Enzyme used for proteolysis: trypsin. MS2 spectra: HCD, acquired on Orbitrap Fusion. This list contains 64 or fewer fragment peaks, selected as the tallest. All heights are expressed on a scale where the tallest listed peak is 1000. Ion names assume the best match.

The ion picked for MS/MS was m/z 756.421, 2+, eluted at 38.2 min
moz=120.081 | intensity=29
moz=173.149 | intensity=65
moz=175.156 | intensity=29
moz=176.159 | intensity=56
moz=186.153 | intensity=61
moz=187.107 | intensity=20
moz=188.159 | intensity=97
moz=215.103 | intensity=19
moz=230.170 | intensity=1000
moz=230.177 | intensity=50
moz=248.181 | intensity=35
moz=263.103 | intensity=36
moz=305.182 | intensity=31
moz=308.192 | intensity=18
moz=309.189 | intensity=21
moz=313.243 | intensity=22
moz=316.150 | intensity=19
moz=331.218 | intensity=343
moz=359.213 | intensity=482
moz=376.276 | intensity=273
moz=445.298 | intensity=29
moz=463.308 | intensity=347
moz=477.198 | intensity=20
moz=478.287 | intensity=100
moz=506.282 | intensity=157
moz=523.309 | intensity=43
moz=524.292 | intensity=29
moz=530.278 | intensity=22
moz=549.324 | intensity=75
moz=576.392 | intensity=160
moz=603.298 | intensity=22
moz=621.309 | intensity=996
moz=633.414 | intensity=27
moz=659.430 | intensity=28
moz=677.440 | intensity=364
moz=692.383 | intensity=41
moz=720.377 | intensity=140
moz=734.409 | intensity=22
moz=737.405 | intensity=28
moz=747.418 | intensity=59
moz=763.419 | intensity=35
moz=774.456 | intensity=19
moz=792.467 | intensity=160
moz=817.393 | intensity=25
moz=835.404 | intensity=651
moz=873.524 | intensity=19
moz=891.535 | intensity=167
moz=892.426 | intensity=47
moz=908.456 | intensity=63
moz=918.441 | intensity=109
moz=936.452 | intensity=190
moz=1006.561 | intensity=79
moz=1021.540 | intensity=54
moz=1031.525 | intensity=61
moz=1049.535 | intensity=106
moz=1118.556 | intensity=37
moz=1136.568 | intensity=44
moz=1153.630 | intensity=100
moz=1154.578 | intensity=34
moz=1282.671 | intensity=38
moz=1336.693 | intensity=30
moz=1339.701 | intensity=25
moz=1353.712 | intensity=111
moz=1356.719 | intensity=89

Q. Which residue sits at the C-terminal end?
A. The residue is lysine (K).

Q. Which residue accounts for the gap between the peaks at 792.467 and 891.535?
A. The interval measures 99.068 and matches valine (V), residue mass 99.068.

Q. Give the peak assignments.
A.
376.276: y1
463.308: y2
576.392: y3
677.440: y4
792.467: y5
891.535: y6
1006.561: y7
1153.630: y8
359.213: b1
506.282: b2
621.309: b3
720.377: b4
835.404: b5
936.452: b6
1049.535: b7
1136.568: b8
445.298: y2-H2O
659.430: y4-H2O
774.456: y5-H2O
873.524: y6-H2O
603.298: b3-H2O
817.393: b5-H2O
918.441: b6-H2O
1031.525: b7-H2O
1118.556: b8-H2O
331.218: a1
478.287: a2
692.383: a4
908.456: a6
1021.540: a7
747.418: prec-H2O²⁺
187.107: int. DV-CO
215.103: int. DV
263.103: int. FD
316.150: int. VDT
477.198: int. FDVD
120.081: immonium F
230.170: whole tag

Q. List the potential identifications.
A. [+229.1629]-EFDVDTLSK[+229.1629] (0.99)